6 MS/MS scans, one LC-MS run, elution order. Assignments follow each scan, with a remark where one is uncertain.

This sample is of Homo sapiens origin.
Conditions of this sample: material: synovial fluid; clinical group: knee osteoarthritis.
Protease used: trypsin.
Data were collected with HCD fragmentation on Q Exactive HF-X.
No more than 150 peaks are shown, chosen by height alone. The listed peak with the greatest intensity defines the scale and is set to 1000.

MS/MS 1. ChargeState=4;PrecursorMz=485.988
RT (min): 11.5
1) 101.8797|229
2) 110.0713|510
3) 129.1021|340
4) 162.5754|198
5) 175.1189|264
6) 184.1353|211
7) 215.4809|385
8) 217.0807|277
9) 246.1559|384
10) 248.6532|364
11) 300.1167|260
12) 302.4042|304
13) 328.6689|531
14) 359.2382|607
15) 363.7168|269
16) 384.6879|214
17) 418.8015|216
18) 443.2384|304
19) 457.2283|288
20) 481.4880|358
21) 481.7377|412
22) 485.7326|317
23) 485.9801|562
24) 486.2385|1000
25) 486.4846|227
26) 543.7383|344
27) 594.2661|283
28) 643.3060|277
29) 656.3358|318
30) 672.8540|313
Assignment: DGTRKPVTDAEN[Deamidated]C[Carbamidomethyl]HLAR 85%
PTMs: deamidation on N12 and carbamidomethylation on C13 | Organism: Bos taurus | Precursor neutral mass: 1939.923 Da
Assigned peaks: y3 (359.24) | y5^2 (328.67) | imm(H) (110.07) | precursor-17^4 (481.74) | y2 (246.16) | y4^2 (248.65) | precursor-18^4 (481.49) | y9^2 (543.74) | y5 (656.34) | y16^4 (457.23) | y10^2 (594.27) | int(TD) (217.08) | b12^2 (643.31) | y1 (175.12)

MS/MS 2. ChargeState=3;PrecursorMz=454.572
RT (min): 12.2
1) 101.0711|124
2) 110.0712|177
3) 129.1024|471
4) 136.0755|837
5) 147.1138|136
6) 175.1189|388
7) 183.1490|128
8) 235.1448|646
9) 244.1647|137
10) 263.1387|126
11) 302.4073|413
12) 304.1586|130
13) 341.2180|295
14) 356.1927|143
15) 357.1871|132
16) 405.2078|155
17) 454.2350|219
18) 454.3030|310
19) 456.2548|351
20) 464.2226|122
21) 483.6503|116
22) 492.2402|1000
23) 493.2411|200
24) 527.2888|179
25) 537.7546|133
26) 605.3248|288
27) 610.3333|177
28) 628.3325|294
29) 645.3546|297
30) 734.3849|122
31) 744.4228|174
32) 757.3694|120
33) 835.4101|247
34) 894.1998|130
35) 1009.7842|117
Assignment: K[Carbamidomethyl]GNVATEISTER 40% / [Carbamidomethyl]-KGNVATEISTER 20%
The doubt is over which residue is modified.
Precursor neutral mass: 1360.694 Da
Assigned peaks (first sequence): y4 (492.24) | y1 (175.12) | b4 (456.25) | b6 (628.33) | y5 (605.32) | y7 (835.41) | y4 isotope (493.24) | b5 (527.29) | b6-18 (610.33) | y3 (405.21) | b3 (357.19) | y2 (304.16) | b7 (757.37)

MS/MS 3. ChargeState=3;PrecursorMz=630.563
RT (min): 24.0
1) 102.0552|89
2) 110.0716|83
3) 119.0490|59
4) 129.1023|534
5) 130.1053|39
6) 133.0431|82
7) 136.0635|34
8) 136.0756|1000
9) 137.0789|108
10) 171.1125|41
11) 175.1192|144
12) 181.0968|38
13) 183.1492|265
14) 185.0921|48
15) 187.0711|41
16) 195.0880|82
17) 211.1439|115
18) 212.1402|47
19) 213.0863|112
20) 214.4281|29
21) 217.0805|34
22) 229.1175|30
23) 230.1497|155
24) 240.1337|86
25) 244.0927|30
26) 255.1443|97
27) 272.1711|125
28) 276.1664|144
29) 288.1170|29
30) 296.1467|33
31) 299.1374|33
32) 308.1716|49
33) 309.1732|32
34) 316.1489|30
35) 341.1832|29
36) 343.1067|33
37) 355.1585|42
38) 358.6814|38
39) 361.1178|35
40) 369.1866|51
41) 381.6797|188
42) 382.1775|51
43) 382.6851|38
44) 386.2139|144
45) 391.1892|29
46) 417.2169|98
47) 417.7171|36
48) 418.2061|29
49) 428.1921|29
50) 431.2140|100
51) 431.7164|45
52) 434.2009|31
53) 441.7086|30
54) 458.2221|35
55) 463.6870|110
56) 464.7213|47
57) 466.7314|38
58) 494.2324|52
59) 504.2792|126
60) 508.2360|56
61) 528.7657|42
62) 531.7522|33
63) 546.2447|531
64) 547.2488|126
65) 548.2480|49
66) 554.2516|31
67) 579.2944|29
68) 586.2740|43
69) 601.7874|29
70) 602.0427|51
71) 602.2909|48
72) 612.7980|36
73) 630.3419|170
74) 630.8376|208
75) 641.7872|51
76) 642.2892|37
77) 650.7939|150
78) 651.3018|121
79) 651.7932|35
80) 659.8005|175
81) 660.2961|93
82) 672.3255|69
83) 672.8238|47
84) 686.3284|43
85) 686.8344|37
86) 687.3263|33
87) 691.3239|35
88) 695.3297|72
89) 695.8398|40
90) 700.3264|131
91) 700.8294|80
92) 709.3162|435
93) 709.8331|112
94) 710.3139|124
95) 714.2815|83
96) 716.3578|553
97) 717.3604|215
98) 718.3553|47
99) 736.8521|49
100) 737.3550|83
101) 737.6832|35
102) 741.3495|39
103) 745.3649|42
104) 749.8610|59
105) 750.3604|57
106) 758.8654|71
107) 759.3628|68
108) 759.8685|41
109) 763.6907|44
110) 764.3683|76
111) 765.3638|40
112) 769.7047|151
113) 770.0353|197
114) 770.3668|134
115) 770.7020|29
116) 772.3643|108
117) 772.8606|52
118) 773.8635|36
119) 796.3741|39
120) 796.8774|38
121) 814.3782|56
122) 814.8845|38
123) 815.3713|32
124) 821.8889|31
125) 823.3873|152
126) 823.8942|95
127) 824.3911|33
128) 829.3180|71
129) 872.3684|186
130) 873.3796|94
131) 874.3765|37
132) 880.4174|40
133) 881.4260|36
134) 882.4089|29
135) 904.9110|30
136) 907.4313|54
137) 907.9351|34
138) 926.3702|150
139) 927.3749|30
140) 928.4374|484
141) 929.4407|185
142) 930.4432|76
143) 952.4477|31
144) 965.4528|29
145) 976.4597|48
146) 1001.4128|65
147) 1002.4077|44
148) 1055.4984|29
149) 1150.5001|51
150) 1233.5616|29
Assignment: EAC[Carbamidomethyl]C[Carbamidomethyl]AEGADPDC[Carbamidomethyl]YDTR 90%
PTMs: carbamidomethylation on C3, carbamidomethylation on C4 and carbamidomethylation on C12 | Organism: Homo sapiens | Precursor neutral mass: 1888.667 Da
Assigned peaks: imm(Y) (136.08) | y7 (926.37) | y1 (175.12) | y2 (276.17) | y7^2 (463.69) | imm(Y) isotope (137.08) | a1 (102.06) | y5 (714.28) | imm(C(cam)) (133.04) | y6 (829.32) | b3 (361.12) | b3-18 (343.11) | y4 (554.25) | y7 isotope (927.37) | y3 (391.19)

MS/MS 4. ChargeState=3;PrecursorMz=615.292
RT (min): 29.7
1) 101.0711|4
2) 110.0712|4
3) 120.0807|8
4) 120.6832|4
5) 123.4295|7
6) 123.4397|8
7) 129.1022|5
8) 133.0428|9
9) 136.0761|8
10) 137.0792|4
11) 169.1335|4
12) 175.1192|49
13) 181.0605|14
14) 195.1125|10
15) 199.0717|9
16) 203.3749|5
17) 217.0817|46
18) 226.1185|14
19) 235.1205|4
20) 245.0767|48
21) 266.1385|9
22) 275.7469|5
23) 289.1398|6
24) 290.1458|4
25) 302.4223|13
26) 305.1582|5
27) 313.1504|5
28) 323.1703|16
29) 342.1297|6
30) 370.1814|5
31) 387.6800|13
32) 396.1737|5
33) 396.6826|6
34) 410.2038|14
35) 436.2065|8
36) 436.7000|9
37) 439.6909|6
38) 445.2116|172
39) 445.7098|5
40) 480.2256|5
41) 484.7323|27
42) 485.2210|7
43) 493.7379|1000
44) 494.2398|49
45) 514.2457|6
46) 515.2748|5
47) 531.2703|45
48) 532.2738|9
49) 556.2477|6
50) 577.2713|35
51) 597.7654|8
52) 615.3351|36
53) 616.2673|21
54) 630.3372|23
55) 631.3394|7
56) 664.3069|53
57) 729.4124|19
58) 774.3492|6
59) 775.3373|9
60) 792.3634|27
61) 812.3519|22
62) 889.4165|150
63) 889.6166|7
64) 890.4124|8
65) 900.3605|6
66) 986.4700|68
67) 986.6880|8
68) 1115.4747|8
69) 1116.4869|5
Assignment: HPYTGPSC[Carbamidomethyl]SQVVPVC[Carbamidomethyl]R 90%
PTMs: carbamidomethylation on C8 and carbamidomethylation on C15 | Organism: Homo sapiens | Precursor neutral mass: 1842.854 Da
Assigned peaks: y12-18^2 (664.31) | y1 (175.12) | y4 (531.27) | y5 (630.34) | y6 (729.41) | y4^2 (266.14) | y4 isotope (532.27) | imm(C(cam)) (133.04) | imm(Y) (136.08) | b10 (1115.47) | y5 isotope (631.34) | y4-17 (514.25) | b8 (900.36) | b5 (556.25) | b10 isotope (1116.49) | a3 (370.18) | b2 (235.12) | imm(Q) (101.07) | imm(H) (110.07)

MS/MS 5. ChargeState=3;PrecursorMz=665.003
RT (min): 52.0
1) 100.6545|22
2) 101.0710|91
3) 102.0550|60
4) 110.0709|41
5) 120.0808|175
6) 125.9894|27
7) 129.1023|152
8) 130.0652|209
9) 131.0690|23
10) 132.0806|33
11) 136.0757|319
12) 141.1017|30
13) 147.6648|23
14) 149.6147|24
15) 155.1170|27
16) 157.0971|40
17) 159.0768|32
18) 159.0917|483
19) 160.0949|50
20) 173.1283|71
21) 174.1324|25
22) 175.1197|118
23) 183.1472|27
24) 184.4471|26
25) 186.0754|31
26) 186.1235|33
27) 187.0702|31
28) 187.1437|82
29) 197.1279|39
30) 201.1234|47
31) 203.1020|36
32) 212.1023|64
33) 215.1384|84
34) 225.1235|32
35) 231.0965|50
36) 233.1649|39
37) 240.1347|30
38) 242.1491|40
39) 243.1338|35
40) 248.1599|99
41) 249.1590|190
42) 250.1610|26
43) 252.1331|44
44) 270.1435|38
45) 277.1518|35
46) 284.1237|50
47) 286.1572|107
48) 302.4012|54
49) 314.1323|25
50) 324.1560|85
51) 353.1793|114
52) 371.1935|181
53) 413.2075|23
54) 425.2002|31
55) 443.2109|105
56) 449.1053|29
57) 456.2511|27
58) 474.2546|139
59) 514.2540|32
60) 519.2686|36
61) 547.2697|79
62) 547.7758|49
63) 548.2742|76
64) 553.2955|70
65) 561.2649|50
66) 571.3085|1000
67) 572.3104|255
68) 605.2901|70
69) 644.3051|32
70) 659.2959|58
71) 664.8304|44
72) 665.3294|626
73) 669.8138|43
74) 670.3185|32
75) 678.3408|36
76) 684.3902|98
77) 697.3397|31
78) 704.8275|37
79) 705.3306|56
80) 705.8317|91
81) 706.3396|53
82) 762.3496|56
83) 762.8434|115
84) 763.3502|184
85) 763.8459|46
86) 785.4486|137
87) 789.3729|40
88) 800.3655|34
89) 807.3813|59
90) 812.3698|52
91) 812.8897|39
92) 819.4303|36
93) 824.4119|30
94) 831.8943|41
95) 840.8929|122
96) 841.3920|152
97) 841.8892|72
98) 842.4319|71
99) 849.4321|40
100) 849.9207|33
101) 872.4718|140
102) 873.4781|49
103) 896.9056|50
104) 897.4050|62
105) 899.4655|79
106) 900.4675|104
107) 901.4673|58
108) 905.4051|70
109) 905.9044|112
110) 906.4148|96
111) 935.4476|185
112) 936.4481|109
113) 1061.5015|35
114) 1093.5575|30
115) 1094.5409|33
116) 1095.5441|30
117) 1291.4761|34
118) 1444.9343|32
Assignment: YLDK[Carbamidomethyl]TEQWSTLPPETK 60% / [Carbamidomethyl]-YLDKTEQWSTLPPETK 5% / YLD[Carbamidomethyl]KTEQWSTLPPETK 5%
The doubt is over which residue is modified.
Precursor neutral mass: 1991.987 Da
Assigned peaks (first sequence): y5 (571.31) | imm(W) (159.09) | imm(Y) (136.08) | y5 isotope (572.31) | a2 (249.16) | b7 (935.45) | y1-18 (129.10) | y8 (872.47) | y4 (474.25) | y7 (785.45) | b7 isotope (936.45) | y5^2 (286.16) | y2 (248.16) | y6 (684.39) | imm(Q) (101.07) | int(PPE) (324.16) | int(TL) (215.14) | int(TL-28) (187.14) | y5-18 (553.30) | imm(E) (102.06) | b6 (807.38) | imm(W) isotope (160.09) | int(TE) (231.10) | b8^2 (561.26) | y8 isotope (873.48) | b6-18 (789.37) | int(TL-18) (197.13) | int(TE-28) (203.10) | b5 (678.34) | b2 (277.15) | y14-18^2 (849.92) | int(PPET) (425.20) | y4-18 (456.25) | a2 isotope (250.16)

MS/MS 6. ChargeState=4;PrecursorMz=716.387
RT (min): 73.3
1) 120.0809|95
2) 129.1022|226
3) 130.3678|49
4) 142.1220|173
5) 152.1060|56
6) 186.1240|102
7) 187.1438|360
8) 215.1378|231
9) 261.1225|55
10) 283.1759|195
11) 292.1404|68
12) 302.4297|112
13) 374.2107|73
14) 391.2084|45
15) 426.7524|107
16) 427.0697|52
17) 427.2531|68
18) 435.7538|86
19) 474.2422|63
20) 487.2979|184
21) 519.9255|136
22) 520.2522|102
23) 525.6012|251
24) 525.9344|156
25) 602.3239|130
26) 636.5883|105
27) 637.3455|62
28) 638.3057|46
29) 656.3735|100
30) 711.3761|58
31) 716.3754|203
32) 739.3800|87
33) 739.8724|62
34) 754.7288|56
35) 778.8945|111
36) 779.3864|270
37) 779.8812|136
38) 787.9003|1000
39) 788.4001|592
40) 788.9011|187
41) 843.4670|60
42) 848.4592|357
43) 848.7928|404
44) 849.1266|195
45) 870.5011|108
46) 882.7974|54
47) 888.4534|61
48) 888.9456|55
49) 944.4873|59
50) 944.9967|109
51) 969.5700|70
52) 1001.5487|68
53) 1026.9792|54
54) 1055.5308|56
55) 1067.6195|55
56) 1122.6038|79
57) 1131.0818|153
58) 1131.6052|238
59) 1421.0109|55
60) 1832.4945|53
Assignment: ITPGKPYILTVPGH[Carbamidomethyl]LDEMQLDIQAR 25% / ITPGKPYILTVPGHLDE[Carbamidomethyl]MQLDIQAR 5%
The doubt is over which residue is modified.
Precursor neutral mass: 2861.519 Da
Assigned peaks (first sequence): a2 (187.14) | b2 (215.14) | precursor^4 (716.38) | int(PGK) (283.18) | y4 (487.30) | b20^2 (1131.08) | y5 (602.32) | b17^2 (945.00) | b8 (870.50) | b8-18^2 (426.75) | int(PGKPYI) (656.37) | b8^2 (435.75) | b20-17^2 (1122.60) | y3 (374.21) | b8-18^2 isotope (427.25) | y7 (843.47) | b10-17 (1067.62)